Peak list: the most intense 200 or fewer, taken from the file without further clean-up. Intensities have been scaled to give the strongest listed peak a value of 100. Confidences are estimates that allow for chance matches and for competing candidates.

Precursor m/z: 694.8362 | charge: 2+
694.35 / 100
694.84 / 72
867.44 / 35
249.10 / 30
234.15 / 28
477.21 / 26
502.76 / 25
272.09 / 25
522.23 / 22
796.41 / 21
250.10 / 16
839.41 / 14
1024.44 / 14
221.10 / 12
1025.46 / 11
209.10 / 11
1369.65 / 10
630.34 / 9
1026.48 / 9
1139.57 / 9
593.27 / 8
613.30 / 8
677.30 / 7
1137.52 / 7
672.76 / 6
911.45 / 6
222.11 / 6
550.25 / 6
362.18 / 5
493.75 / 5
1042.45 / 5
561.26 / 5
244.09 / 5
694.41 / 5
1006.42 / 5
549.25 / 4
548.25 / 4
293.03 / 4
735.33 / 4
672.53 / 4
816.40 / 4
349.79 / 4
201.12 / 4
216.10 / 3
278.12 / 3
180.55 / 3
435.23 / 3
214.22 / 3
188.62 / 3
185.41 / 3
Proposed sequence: (fo)-GDAIHATSSSSISK - 0.40
Ion assignments:
int SI: 201.12
int HA: 209.10
y2: 234.15
a3: 244.09
b3: 272.09
y10-H2O^2+: 493.75
y10^2+: 502.76
b5: 522.23
b6: 593.27
precursor^2+: 694.84
y8: 796.41
y9: 867.44
b11-H2O: 1024.44
b11: 1042.45
b12-H2O: 1137.52

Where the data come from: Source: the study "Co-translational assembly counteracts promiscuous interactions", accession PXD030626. Sample organism: Saccharomyces cerevisiae. Conditions of this sample: material: affinity pull-down eluate. The peptides come from proteins digested with trypsin. Measured on Orbitrap Fusion Lumos. Fragment peaks have been charge-reduced to 1+ wherever their charge could be determined.